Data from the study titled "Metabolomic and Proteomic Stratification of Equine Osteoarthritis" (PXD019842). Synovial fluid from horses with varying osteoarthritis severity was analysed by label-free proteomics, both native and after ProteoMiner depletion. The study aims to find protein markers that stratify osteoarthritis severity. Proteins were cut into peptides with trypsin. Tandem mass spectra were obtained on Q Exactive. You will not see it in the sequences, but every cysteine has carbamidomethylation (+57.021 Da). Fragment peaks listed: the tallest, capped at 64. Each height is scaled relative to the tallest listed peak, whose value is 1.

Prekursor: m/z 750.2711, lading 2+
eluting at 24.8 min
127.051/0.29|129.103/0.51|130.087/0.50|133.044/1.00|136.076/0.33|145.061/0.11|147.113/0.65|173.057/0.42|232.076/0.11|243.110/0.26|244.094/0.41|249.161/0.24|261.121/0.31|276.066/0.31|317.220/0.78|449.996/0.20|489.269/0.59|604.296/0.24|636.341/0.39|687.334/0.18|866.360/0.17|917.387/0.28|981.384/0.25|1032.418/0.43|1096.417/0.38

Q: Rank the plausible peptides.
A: GDACDDDM(ox)DGDGIK, probability 0.99

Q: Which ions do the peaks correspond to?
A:
  133.044 immonium C(cam)
  317.220 y3+
  147.113 y1+
  489.269 y5+
  129.103 y1-H2O+
  130.087 y1-NH3+
  1032.418 y10-CH4SO+
  173.057 b2+
  244.094 b3+
  1096.417 y10+
  276.066 internal-CD
  917.387 y9-CH4SO+
  981.384 y9+
  604.296 y6+
  687.334 y7-CH4SO+
  866.360 y8+
  145.061 a2+
  232.076 internal-AC

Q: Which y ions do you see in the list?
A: y1, y3, y5, y6, y8, y9 and y10.

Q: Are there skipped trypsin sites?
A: No, none.

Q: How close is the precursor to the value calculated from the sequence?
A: The expected m/z is 750.2667, making the error +5.9 ppm.